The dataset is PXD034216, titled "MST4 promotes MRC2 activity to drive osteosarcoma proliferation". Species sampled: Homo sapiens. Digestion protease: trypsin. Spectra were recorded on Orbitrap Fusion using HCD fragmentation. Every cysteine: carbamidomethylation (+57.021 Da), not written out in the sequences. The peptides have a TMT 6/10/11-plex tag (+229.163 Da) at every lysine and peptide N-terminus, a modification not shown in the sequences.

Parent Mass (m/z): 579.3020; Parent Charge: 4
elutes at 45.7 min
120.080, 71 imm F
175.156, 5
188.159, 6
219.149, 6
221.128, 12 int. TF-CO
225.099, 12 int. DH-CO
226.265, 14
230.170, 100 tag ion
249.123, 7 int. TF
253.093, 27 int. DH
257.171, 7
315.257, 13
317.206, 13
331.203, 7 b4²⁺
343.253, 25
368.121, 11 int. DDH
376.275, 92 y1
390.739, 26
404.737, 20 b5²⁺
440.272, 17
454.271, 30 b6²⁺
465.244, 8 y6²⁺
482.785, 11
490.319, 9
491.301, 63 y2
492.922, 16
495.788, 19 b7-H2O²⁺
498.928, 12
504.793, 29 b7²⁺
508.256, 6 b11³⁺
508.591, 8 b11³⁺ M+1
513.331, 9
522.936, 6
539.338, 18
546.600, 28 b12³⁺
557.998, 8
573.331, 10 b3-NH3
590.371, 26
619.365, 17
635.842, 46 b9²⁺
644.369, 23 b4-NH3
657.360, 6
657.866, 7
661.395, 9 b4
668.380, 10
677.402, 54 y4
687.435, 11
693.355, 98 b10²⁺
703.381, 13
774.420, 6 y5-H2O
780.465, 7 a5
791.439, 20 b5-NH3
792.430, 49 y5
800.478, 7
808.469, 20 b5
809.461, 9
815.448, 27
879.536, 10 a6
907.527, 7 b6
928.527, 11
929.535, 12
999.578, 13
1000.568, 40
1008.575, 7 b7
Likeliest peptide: RGFAFVTFDDHDSVDK 99%
Theoretical neutral mass: 2313.1795 Da | Precursor error: -0.3 ppm | Intensity explained: 68% | Cleavages seen: 10 of 15 | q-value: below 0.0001 | Residues whose order the peaks leave open: R1-A4, F8-D9, S13-V14